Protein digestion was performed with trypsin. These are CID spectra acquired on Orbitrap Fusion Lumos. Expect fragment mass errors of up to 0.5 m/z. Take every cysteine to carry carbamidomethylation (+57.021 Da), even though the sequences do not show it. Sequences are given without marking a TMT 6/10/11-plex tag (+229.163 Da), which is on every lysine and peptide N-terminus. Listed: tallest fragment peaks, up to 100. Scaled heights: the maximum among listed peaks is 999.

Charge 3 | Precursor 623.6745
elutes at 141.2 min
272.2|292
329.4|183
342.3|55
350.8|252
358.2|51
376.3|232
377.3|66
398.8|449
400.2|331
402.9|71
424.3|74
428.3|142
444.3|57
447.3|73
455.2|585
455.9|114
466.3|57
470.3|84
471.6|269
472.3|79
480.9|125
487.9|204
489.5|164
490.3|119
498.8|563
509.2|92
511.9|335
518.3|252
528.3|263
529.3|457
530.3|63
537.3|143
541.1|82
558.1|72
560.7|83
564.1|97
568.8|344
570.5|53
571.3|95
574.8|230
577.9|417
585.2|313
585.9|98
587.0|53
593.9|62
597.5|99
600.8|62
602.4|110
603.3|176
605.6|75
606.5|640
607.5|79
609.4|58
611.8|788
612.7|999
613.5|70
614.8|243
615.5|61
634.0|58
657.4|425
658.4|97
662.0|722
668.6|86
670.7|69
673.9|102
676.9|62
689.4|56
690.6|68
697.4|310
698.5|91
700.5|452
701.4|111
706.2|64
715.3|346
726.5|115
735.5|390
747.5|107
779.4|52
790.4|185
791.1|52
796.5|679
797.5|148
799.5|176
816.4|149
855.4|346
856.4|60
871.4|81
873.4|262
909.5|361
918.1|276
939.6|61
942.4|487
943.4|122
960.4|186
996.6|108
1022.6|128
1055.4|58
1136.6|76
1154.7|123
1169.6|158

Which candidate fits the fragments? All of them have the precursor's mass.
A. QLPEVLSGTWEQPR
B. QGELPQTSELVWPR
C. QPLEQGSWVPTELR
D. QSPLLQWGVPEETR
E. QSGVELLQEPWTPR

Best fit: A

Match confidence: very strong
Peak identities: 272.2 = y2; 400.2 = y3; 529.3 = y4; 715.3 = y5; 816.4 = y6; 873.4 = y7; 960.4 = y8; 480.9 = y8++; 537.3 = y9++; 358.2 = b1; 697.4 = b4; 796.5 = b5; 909.5 = b6; 996.6 = b7; 498.8 = b7++; 1154.7 = b9; 577.9 = b9++; 735.5 = b11++; 747.5 = y13-H2O++; 779.4 = b5-NH3; 518.3 = b8-H2O++; 568.8 = b9-H2O++; 662.0 = b10-H2O++; 726.5 = b11-H2O++; 790.4 = b12-H2O++; 799.5 = b12++ or y6-NH3; 530.3 = y4 M+1; 698.5 = b4 M+1; 797.5 = b5 M+1